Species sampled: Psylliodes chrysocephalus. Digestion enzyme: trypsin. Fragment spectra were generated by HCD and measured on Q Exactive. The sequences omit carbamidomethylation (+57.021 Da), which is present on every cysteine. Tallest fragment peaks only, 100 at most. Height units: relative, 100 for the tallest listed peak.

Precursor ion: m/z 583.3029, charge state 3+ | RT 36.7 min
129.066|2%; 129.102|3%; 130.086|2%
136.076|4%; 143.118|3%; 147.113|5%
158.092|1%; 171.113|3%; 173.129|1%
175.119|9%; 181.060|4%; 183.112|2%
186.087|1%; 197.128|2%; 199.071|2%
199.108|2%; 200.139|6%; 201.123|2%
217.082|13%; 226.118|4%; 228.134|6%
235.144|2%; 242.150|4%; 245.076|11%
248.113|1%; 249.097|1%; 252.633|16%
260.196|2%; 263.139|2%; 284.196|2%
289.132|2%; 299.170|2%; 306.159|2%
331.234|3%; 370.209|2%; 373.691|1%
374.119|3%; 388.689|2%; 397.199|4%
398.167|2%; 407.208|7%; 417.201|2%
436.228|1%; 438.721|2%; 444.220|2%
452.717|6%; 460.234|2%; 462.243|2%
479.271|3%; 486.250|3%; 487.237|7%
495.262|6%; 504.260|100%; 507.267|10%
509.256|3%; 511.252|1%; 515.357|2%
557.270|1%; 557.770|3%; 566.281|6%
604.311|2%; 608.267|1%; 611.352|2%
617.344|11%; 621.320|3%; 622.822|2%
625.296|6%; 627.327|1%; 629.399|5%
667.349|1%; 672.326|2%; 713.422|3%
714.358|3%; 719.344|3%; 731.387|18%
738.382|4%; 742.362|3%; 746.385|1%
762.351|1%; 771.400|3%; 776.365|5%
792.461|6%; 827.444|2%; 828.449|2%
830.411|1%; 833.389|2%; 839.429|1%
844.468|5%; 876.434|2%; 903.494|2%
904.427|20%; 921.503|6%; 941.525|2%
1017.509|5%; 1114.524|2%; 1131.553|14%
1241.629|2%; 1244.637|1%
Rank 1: AGLQHPN[Deamidated]GQLNIPTMR
Confidence in the match: confident
Mods: deamidation on N7 | Theoretical neutral mass: 1746.8835 Da | Bond coverage: 13 of 15 | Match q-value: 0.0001 | From protein: Uncharacterized protein (PSYICH_LOCUS75, A0A9P0G6J4) | Protein's organism: Psylliodes chrysocephalus | Measured neutral mass: 1746.887 Da
Peaks accounted for: 129.07 [b(2)]; 143.12 [internal GL-CO]; 158.09 [y(1)-NH3]; 171.11 [internal GL]; 175.12 [y(1)]; 186.09 [internal GQ]; 199.11 [internal PT]; 200.14 [internal LN-CO]; 228.13 [internal LN]; 242.15 [b(3)]; 252.63 [y(4)++]; 289.13 [y(2)-NH3]; 299.17 [internal GLQ]; 306.16 [y(2)]; 370.21 [b(4)]; 388.69 [b(8)++]; 398.17 [internal PN[Deamidated]GQ]; 407.21 [y(3)]; 436.23 [internal GLQH]; 452.72 [b(9)++]; 479.27 [a(5)]; 486.25 [y(4)-H2O]; 487.24 [y(4)-NH3]; 504.26 [y(4)]; 507.27 [b(5)]; 509.26 [b(10)++]; 511.25 [internal PN[Deamidated]GQL]; 557.27 [b(11)-H2O++]; 557.77 [b(11)-NH3++]; 566.28 [b(11)++]; 617.34 [y(5)]; 621.32 [y(11)++]; 622.82 [b(12)++]; 625.30 [internal PN[Deamidated]GQLN]; 714.36 [y(6)-NH3]; 719.34 [b(7)]; 731.39 [y(6)]; 776.37 [b(8)]; 827.44 [y(7)-NH3]; 828.45 [y(7)-NH3 isotope]; 830.41 [y(15)-NH3++]; 844.47 [y(7)]; 876.43 [a(9)]; 904.43 [b(9)]; 1017.51 [b(10)]; 1114.52 [b(11)-NH3]; 1131.55 [b(11)]; 1241.63 [y(11)]; 1244.64 [b(12)]